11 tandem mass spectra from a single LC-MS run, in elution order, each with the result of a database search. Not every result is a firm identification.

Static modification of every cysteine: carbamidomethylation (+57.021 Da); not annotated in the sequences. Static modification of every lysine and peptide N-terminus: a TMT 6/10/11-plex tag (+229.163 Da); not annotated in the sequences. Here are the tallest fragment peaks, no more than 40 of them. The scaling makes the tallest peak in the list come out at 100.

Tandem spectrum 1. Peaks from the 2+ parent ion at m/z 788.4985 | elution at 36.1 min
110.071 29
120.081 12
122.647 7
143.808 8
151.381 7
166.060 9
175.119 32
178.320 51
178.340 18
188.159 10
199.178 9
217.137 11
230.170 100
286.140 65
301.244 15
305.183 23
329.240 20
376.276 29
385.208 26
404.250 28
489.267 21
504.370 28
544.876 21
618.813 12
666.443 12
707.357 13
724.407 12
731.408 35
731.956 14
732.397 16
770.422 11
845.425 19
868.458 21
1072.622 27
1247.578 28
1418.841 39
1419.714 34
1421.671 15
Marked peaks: no ion series assigned
Matches: no peptide assigned

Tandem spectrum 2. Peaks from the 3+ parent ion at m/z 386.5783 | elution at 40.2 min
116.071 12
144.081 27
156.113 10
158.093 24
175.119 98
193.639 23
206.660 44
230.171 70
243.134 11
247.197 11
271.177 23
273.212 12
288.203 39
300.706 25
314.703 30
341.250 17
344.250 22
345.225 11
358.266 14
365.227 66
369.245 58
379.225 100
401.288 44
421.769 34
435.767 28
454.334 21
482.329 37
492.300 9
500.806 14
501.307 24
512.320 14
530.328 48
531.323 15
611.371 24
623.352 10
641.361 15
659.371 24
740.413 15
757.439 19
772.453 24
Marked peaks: 175.119 y(1) +R, 288.203 y(2) +L, 401.288 y(3) +L, 530.328 y(4) +E, 659.371 y(5) +E, 772.453 y(6) +L, 193.639 b(1)^2+ +R, 314.703 b(3)^2+ +LE, 757.439 b(4) +E, 379.225 b(4)^2+, 435.767 b(5)^2+ +L, 158.093 y(1)-NH3, 271.177 y(2)-NH3, 512.320 y(4)-H2O, 641.361 y(5)-H2O, 482.329 b(2)-NH3, 611.371 b(3)-NH3, 740.413 b(4)-NH3, 243.134 internal LE, 230.171 whole tag
Matches:
- RLEELLR, good, 95%
Formula: C48[13C]4H93N14[15N]O14; Mass error: -0.0 ppm; Share of listed intensity explained: 61%; Stretches of unproven order: none

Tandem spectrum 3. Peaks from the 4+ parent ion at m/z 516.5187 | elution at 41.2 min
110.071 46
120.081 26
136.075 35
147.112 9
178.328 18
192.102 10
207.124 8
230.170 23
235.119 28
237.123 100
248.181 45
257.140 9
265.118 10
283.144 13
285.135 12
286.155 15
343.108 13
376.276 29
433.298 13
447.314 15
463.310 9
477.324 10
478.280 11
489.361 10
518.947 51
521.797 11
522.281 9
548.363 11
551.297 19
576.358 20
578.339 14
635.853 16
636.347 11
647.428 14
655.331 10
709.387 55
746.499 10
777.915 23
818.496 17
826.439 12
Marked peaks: no ion series assigned
Matches: no confident match

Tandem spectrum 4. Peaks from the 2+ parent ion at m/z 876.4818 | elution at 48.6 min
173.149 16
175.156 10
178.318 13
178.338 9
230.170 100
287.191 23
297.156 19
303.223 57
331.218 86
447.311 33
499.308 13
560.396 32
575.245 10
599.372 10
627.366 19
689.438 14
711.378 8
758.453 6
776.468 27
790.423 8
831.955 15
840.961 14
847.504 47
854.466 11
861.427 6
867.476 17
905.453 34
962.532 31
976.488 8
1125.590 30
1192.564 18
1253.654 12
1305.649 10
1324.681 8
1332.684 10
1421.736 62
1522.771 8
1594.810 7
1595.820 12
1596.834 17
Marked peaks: 447.311 y(2) +AK, 560.396 y(3) +L, 689.438 y(4) +E, 1192.564 b(9), 1305.649 b(10) +L, 867.476 prec-H2O^2+, 230.170 whole tag
Matches:
- DGFENVATELAK, tentative, 55%

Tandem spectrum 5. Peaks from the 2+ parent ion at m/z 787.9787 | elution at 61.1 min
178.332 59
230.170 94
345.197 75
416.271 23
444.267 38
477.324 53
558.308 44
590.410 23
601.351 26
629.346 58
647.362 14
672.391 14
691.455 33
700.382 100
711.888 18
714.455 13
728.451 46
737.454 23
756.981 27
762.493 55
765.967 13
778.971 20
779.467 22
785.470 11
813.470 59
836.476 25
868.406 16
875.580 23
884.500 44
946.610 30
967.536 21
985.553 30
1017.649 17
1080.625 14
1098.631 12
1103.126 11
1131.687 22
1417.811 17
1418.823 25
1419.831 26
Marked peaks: 477.324 y(2) +TK, 590.410 y(3) +L, 345.197 b(1) +D, 985.553 b(6), 1098.631 b(7) +L, 967.536 b(6)-H2O, 1080.625 b(7)-H2O, 778.971 prec-H2O^2+, 779.467 prec-NH3^2+, 230.170 whole tag
Matches:
- DREIEILTK, tentative, 40%

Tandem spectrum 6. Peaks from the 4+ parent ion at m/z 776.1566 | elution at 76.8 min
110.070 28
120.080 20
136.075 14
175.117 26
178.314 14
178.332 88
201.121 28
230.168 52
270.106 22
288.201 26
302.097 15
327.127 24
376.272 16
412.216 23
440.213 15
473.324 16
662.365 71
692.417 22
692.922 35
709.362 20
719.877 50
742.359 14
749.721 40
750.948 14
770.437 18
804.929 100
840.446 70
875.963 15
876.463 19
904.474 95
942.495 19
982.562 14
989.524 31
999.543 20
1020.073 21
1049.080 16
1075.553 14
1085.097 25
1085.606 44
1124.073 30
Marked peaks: no ion series assigned
Matches: unknown

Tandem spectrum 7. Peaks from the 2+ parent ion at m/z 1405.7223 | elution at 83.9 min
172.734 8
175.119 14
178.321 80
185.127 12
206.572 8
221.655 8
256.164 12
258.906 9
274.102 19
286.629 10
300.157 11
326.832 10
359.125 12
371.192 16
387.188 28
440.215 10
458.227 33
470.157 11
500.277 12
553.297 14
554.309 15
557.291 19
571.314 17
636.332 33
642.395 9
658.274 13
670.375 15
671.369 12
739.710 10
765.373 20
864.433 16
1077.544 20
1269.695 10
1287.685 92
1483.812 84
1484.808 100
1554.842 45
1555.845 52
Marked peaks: no ion series assigned
Matches: unassigned

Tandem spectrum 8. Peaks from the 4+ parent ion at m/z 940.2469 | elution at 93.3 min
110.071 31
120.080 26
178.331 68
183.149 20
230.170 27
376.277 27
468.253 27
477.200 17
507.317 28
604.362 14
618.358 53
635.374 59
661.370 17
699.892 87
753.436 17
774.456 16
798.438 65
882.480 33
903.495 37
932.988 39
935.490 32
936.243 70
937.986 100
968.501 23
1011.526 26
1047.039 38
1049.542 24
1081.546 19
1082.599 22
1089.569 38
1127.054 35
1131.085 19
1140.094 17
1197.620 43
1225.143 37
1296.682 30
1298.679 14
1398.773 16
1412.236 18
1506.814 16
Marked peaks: 376.277 y(1) +K, 507.317 y(2) +M, 635.374 y(3) +Q, 798.438 y(4) +Y, 935.490 y(5) +H, 468.253 y(5)^2+, 1049.542 y(6) +N, 661.370 b(5), 774.456 b(6) +L, 903.495 b(7) +E, 1089.569 b(8) +W, 932.988 b(13)^2+, 968.501 b(14)^2+ +A, 1140.094 b(17)^2+ +LET, 1225.143 b(19)^2+ +LG, 1298.679 b(20)^2+ +F, 1412.236 b(22)^2+ +LN, 1131.085 b(17)-H2O^2+, 110.071 immonium H, 120.080 immonium F, 230.170 whole tag
Matches:
- SSSGLLEWESKSDALETLGFLNHYQMK, firm, 99%
Formula: C160[13C]12H268N37[15N]3O51S; Mass error: -1.5 ppm; Share of listed intensity explained: 46%; Protein match: Heterogeneous nuclear ribonucleoprotein L (HNRNPL, P14866); Stretches of unproven order: S1-L5, E9-D13, L15-T17, L18-G19
Likely also present: TGNKYNVYPTYDFACPIVDSIEGVTHALR (4+), giving 753.436 y(7), 882.480 y(8), 1082.599 y(10), 1197.620 y(11), 1296.682 y(12), 1398.773 b(8)

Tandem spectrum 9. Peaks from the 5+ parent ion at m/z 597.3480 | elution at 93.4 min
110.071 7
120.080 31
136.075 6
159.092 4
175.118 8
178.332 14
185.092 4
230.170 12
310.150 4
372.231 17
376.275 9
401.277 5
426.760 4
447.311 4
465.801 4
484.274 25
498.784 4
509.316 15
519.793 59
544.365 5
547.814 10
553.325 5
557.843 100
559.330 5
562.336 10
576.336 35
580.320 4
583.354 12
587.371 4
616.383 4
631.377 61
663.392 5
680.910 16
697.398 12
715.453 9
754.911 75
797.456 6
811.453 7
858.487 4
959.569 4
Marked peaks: no ion series assigned
Matches: unknown

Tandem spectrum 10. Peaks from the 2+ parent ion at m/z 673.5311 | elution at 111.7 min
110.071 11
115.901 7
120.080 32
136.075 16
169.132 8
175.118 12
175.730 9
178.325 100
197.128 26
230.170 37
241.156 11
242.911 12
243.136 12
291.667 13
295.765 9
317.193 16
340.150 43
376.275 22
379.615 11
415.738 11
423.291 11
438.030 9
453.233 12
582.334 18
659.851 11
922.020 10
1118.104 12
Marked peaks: no ion series assigned
Matches: unidentified

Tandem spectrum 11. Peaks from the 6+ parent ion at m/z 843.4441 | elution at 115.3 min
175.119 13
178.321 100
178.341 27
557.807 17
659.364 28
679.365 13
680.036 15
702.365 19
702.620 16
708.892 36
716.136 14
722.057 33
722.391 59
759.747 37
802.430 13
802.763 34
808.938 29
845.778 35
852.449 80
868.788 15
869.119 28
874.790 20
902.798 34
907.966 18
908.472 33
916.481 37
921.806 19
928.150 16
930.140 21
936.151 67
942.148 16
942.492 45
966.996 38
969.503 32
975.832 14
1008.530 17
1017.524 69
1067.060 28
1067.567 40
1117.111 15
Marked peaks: no ion series assigned
Matches: not identified

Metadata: In terms of species, the sample is from Homo sapiens. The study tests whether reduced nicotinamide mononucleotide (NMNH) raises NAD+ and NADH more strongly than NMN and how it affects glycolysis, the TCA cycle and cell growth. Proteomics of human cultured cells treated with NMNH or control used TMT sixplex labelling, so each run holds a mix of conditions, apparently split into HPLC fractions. Recorded for this sample: material: cultured cells. The proteins underwent trypsin digestion. Acquisition: HCD on Orbitrap Fusion Lumos.